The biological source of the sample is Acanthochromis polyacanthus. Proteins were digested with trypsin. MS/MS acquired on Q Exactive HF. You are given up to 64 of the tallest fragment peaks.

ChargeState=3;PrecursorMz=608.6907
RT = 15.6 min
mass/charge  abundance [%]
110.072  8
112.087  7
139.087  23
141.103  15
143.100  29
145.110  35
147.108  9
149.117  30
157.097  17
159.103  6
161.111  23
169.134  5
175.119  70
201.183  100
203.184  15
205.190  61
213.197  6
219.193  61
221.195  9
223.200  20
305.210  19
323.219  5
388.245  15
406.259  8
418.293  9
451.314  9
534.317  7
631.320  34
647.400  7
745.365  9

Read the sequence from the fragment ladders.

Converting the precursor at m/z 608.6907 (3+) to neutral mass gives 1823.050 Da.

y series, reading in from the C-terminus, initial value water plus a proton (19.018):
y1 175.119: +156.101 = R
y? 631.320: +456.201 = an unresolved gap
y? 745.365: +114.045 = N
Remainder from the last y ion to MH+: 1078.69 = an unresolved gap

Here is the b series, read from the N-terminus and starting from a proton (1.007):
b1 406.259: +405.252 = T with the terminal +304.21
b2 534.317: +128.058 = Q
b3 647.400: +113.083 = L/I

From b 647.400, y 745.365 and the neutral mass: 432.30 = K(+304.21)

Together the steps give [iTRAQ8plex]-TQLK[iTRAQ8plex]N<456.201>R, with each open stretch written as its mass. L stands for leucine or isoleucine, which have the same mass.

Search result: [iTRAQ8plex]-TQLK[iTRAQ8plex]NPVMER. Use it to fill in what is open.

456.201: PVME, 456.204 by calculation
Its calculated mass is 1823.055 Da, and the precursor gives 1823.050.

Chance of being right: 99%
Ions assigned: 112.087 Imm-R-NH3 | 175.119 y1 | 305.210 cleaved tag | 406.259 b1 | 534.317 b2 | 631.320 y5 | 647.400 b3 | 745.365 y6